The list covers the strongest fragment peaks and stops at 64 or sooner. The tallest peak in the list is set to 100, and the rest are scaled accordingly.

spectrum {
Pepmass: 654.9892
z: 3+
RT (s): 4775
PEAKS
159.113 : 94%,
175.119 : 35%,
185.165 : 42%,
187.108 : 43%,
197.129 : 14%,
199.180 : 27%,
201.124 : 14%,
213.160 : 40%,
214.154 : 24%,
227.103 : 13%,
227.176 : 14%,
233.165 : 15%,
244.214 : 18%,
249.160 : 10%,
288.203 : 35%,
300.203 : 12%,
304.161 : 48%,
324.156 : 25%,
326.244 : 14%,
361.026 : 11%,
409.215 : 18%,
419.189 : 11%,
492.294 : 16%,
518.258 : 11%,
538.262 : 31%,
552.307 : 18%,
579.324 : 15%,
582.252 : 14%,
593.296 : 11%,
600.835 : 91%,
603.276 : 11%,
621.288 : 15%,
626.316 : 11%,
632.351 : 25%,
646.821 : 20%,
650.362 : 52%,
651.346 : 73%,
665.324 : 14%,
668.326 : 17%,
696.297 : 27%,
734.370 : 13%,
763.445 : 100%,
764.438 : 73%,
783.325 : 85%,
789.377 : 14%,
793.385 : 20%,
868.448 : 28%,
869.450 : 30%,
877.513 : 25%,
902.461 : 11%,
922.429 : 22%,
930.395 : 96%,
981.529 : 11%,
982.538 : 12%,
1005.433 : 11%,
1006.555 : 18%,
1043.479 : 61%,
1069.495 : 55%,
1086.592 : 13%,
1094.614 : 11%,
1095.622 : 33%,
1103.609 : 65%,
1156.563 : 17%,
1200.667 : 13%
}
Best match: SVIGTGEYILFSNYDER, probability 99%
Precursor error: +4.4 ppm; Intensity explained: 30%; Bond coverage: 10 of 16; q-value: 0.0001; Protein: ER membrane protein complex subunit 1 (EHI_096250, C4LWD8); Protein's organism: Entamoeba histolytica; Observed mass: 1961.946 Da
Fragment matches:
159.11  a2
175.12  y1
187.11  b2
304.16  y2
419.19  y3
582.25  y4
626.32  b7-H2O
696.30  y5
783.33  y6
789.38  b8-H2O
902.46  b9-H2O
930.40  y7
1043.48  y8
1156.56  y9

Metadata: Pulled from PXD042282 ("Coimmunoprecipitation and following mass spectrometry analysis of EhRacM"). Sampled organism(s): Entamoeba histolytica HM-1:IMSS. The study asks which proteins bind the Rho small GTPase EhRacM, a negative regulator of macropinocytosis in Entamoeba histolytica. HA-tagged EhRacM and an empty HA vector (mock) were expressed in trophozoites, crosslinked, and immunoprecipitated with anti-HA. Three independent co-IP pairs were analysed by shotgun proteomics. Sample details: strain: HM-1:IMSS; material: trophozoites; genotype: HA-EhRacM overexpression; treatment: DSP crosslinking; medium: BIS medium; extract: anti-HA co-immunoprecipitation eluate. The digesting enzyme was trypsin. The data come from Orbitrap Fusion Lumos.